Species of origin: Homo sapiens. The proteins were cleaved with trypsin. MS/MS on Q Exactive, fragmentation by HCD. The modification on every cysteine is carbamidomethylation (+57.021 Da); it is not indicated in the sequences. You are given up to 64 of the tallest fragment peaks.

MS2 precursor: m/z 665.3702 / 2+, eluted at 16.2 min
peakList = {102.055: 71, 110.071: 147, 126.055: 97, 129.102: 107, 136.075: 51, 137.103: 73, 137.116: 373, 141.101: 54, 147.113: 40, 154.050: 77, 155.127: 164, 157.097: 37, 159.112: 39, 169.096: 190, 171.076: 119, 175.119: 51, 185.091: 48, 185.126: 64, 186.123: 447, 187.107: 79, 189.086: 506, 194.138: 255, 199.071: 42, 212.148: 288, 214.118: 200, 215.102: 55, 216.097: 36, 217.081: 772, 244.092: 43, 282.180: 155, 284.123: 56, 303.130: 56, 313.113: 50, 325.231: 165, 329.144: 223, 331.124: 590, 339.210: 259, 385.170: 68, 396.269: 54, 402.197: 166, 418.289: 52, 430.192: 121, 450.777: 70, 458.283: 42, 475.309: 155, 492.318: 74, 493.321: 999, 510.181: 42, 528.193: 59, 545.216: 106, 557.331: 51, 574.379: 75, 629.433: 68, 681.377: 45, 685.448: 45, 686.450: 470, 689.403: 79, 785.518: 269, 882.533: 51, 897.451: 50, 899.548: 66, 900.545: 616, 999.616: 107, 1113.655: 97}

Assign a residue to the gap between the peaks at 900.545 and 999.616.
A residue mass of 99.068, that of valine (V), matches the observed gap of 99.071.

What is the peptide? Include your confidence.
SENVDVGK(+8.01)PALGK(+8.01)
Confidence in the match: 99%

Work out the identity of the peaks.
155.13 [y1] | 212.15 [y2] | 325.23 [y3] | 396.27 [y4] | 493.32 [y5] | 629.43 [y6] | 686.45 [y7] | 785.52 [y8] | 900.55 [y9] | 450.78 [y9++] | 999.62 [y10] | 1113.66 [y11] | 557.33 [y11++] | 217.08 [b2] | 331.12 [b3] | 430.19 [b4] | 545.22 [b5] | 137.12 [y1-H2O] | 194.14 [y2-H2O] | 882.53 [y9-H2O] | 199.07 [b2-H2O] | 313.11 [b3-H2O] | 528.19 [b5-NH3] | 189.09 [a2] | 303.13 [a3] | 402.20 [a4] | 129.10 [int(VG-CO)] | 141.10 [int(PA-CO)] | 157.10 [int(VG)] | 169.10 [int(PA)] | 185.13 [int(AL)] | 186.12 [int(NV-CO)] | 187.11 [int(VD-CO)] | 214.12 [int(NV)] | 215.10 [int(VD)] | 216.10 [int(EN-CO)] | 244.09 [int(EN)] | 282.18 [int(PAL)] | 329.14 [int(NVD)] | 418.29 [int(K(+8.01)PAL)] | 102.06 [imm(E)]

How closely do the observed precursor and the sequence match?
Using the theoretical m/z of 665.3708, one obtains an error of -0.9 ppm.